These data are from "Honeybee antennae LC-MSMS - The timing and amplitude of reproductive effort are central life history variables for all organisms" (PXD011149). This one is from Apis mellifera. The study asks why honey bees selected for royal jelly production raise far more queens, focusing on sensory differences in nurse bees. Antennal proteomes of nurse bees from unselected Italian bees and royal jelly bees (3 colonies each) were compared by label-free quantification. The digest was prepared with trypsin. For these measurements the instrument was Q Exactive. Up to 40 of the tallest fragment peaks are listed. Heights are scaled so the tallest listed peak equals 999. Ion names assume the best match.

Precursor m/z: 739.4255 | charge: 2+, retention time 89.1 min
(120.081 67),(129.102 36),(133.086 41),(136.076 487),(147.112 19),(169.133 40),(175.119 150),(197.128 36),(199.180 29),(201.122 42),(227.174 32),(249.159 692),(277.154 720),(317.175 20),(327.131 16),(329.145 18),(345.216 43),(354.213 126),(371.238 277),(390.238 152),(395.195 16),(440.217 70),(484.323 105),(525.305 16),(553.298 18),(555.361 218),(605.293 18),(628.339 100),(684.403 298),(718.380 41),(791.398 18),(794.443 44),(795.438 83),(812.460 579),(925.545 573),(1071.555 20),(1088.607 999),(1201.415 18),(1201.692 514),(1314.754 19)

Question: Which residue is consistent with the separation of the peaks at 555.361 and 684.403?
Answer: Between the peaks lies a gap of 129.042, matching glutamate (E), for which the residue mass is 129.043.

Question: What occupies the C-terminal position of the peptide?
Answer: Arginine (R)

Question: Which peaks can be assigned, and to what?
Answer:
175.119 y1
371.238 y3
484.323 y4
555.361 y5
684.403 y6
812.460 y7
925.545 y8
1088.607 y9
1201.692 y10
277.154 b2
390.238 b3
553.298 b4
794.443 b6
354.213 y3-17
795.438 y7-17
249.159 a2
525.305 a4
169.133 PV-28 internal
197.128 PV internal
199.180 LI-28 internal
227.174 LI internal
329.145 QEA internal
136.076 Imm-Y

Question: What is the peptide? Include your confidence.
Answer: YLIYLQEALPVR [firm]

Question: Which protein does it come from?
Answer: Uncharacterized protein LOC413056 (LOC413056, A0A7M7MY60), residues 591 to 602.

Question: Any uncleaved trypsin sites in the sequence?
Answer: No missed sites.

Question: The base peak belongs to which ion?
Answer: mz=1088.607; ion=y9; description=the last 9 residues (YLQEALPVR), charge 1+

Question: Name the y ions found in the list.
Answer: y1, y3, y4, y5, y6, y7, y8, y9 and y10.